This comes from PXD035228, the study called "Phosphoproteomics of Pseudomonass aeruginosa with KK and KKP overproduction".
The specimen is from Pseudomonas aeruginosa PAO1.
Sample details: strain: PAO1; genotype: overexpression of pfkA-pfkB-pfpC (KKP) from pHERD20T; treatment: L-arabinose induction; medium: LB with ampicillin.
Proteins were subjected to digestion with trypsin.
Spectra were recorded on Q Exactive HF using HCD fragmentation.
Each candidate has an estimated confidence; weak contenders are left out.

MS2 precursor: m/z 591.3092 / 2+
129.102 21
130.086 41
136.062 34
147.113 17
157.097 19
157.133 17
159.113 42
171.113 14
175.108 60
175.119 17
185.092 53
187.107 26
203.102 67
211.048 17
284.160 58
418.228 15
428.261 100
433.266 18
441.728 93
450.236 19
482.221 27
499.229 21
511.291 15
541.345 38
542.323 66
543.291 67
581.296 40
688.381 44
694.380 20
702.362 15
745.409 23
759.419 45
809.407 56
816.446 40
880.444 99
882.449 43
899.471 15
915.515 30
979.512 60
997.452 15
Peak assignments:
ion	m/z
y1 +K	147.113
y5	581.296
y6 +I	694.380
y7 +D	809.407
y8 +A	880.444
y9 +V	979.512
b2 +TT	203.102
y1-18	129.102
y1-17	130.086
y4-64	418.228
y7-64	745.409
y8-64	816.446
y9-64	915.515
b2-18	185.092
b3-18	284.160
a2	175.108
Best match: TTVADIVSTM(ox)K - 99%
Modifications: oxidation on M10
Precursor mass error: +2.5 ppm
Intensity explained: 46%
Cleavages seen: 6 of 10
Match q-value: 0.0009
From protein: SCP2 domain-containing protein (PA1830, Q9I2R5)
Order not fixed by the main ion series: V7-M10